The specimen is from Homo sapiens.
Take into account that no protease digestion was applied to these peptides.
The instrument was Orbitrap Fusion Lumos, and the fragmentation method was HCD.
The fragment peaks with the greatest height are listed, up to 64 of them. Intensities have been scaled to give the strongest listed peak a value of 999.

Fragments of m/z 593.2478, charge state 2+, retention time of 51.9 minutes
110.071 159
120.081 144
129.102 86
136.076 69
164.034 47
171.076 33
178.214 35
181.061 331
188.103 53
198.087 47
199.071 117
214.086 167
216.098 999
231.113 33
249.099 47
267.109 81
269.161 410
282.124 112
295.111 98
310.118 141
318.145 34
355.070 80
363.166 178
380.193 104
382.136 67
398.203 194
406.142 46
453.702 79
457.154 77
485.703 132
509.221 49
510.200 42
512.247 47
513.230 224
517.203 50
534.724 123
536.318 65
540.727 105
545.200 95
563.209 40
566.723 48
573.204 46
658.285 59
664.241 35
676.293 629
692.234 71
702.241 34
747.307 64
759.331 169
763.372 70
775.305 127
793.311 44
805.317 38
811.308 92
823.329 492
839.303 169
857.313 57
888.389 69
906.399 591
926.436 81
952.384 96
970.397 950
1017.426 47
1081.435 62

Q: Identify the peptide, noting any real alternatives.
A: SQFM(+15.99)YDEHI (prob. 0.99)

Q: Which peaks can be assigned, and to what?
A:
- 110.071: immonium H
- 120.081: immonium F
- 136.076: immonium Y
- 188.103: a2
- 198.087: b2-H2O
- 199.071: b2-NH3
- 216.098: b2
- 249.099: internal EH-H2O
- 267.109: internal EH
- 269.161: y2
- 295.111: internal FM(+15.99)
- 363.166: b3
- 380.193: y3-H2O
- 382.136: internal DEH
- 398.203: y3
- 453.702: y7-CH4SO 2+
- 485.703: y7 2+
- 510.200: b4
- 513.230: y4
- 540.727: y8-H2O 2+
- 545.200: internal YDEH
- 573.204: internal FM(+15.99)YD
- 658.285: y5-H2O
- 676.293: y5
- 759.331: y6-CH4SO
- 805.317: y6-H2O
- 823.329: y6
- 906.399: y7-CH4SO
- 952.384: y7-H2O
- 970.397: y7
- 1081.435: y8-NH3

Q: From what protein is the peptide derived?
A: WASH complex subunit 4 (WASHC4, Q2M389), residues 854 to 862.

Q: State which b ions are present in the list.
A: b2, b3 and b4.